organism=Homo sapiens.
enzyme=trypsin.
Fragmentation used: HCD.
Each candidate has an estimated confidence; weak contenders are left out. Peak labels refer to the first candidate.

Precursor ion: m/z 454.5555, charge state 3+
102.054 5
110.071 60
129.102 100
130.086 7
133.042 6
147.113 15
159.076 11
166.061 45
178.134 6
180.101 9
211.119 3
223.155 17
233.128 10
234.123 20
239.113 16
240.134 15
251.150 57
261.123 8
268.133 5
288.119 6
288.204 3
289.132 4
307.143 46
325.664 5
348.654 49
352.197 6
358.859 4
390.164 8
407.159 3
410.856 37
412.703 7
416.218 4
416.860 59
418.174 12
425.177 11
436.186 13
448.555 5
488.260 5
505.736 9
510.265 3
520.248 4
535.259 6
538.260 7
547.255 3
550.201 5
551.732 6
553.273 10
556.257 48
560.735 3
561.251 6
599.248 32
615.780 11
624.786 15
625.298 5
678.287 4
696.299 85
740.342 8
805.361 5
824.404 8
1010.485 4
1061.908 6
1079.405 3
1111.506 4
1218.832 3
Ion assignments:
  129.102 y1-18
  696.299 y5
  110.071 imm(H)
  416.860 y10^3
  251.150 b2
  348.654 y5^2
  556.257 y9^2
  307.143 y2
  599.248 y4
  223.155 a2
  239.113 int(HT)
  624.786 y10^2
  147.113 y1
  436.186 y3
  418.174 y3-18
  615.780 y10-18^2
  425.177 int(HTGE)
  159.076 int(TG)
  233.128 int(PY-28)
  505.736 y8^2
  390.164 int(PYE)
  261.123 int(PY)
  130.086 y1-17
  412.703 y6^2
  538.260 b5
  133.042 imm(C(cam))
  288.119 int(TGE)
  352.197 b3
  102.054 imm(E)
  448.555 parent-18^3
  289.132 y2-18
  520.248 b5-18
  678.287 y5-18
  1111.506 y9
  211.119 int(HT-28)
  510.265 a5
  547.255 y9-18^2
Call: IHTGEKPYEC(cam)K
How sure: 75%
Other contenders: IHTGEKPYQ(deam)C(cam)K (10%)